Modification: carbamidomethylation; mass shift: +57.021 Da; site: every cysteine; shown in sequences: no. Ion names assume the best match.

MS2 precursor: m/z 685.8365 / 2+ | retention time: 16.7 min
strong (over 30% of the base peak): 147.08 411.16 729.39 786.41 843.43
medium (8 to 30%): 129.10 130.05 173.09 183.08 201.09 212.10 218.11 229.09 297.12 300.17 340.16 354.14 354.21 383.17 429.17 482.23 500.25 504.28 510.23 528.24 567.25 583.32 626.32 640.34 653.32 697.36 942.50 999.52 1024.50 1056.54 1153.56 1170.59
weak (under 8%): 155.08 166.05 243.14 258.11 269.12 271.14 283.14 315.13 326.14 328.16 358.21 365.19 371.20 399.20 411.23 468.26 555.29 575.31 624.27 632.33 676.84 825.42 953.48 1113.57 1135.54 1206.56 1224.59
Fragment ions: y1 147.08 | y2 218.11 | y5 504.28 | y6 575.31 | y7 632.33 | y8 729.39 | y8²⁺ 365.19 | y9 786.41 | y10 843.43 | y11 942.50 | y12 999.52 | y13 1056.54 | y14 1113.57 | y15 1170.59 | b2 201.09 | b3 258.11 | b4 315.13 | b6 429.17 | b7 528.24 | b15 1153.56 | b16 1224.59 | y1-NH3 130.05 | y3-H2O 271.14 | y10-H2O 825.42 | b2-H2O 183.08 | b4-H2O 297.12 | b5-H2O 354.14 | b6-H2O 411.16 | b7-H2O 510.23 | b8-H2O 567.25 | b9-H2O 624.27 | b15-H2O 1135.54 | a2 173.09 | a7 500.25 | p-H2O²⁺ 676.84 | int GP 155.08 | int GGP 212.10 | int GGGG 229.09 | int GGPG 269.12 | int AKSA 358.21
Candidate peptides: {"EAGGGGVGGPGAKSAAQ": 0.99}
PTMs: none; Formula: C55H91N19O22; Error: -0.1 ppm; Intensity explained: 74%; Bonds covered: 13 of 16; Source protein: SERPINE1 mRNA-binding protein 1 (SERBP1, Q8NC51); Protein's organism: Homo sapiens; Observed mass: 1369.658 Da

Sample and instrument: The sample material stems from Homo sapiens. Fragment ions were generated by HCD.